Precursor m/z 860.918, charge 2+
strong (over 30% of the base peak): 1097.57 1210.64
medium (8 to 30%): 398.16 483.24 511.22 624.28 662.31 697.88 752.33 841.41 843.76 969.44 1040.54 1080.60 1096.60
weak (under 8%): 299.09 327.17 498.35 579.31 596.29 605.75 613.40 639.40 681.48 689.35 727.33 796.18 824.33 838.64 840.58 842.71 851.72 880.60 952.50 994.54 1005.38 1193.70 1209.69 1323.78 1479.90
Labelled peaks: 498.35 [y4]; 613.40 [y5 +D]; 727.33 [y6 +N]; 841.41 [y7 +N]; 969.44 [y8 +Q]; 1040.54 [y9 +A]; 1097.57 [y10 +G]; 1210.64 [y11 +I]; 605.75 [y11^2]; 1323.78 [y12 +I]; 662.31 [y12^2]; 697.88 [y13^2 +A]; 327.17 [b2 +YY]; 398.16 [b3 +A]; 511.22 [b4 +I]; 624.28 [b5 +I]; 681.48 [b6 +G]; 752.33 [b7 +A]; 880.60 [b8 +Q]; 994.54 [b9 +N]; 1479.90 [b13]; 824.33 [y7-NH3]; 952.50 [y8-NH3]; 1193.70 [y11-NH3]; 299.09 [a2]; 483.24 [a4]; 1080.60 [a10]
Rank 1: YYAIIGAQNNDQQGR(+10.01) (prob. 0.99)
Modifications: a heavy SILAC label on R15
Elemental formula: C67[13C]6H111N19[15N]4O25
Monoisotopic mass: 1719.8204 Da
Intensity explained: 83%
Species: Staphylococcus aureus
Neutral mass: 1719.821 Da
Residues the ladder does not order: G14-R15

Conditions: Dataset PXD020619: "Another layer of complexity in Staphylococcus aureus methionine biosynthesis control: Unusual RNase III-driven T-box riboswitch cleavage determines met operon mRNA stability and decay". Biological source: Staphylococcus aureus subsp. aureus str. Newman. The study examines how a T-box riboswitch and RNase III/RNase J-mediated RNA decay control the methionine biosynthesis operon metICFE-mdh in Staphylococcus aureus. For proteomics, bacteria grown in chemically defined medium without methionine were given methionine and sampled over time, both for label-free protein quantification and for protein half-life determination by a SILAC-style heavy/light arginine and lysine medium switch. Digestion enzyme: trypsin. MS/MS fragmentation: CID. Fragment masses are of low resolution, good to about 0.5 m/z.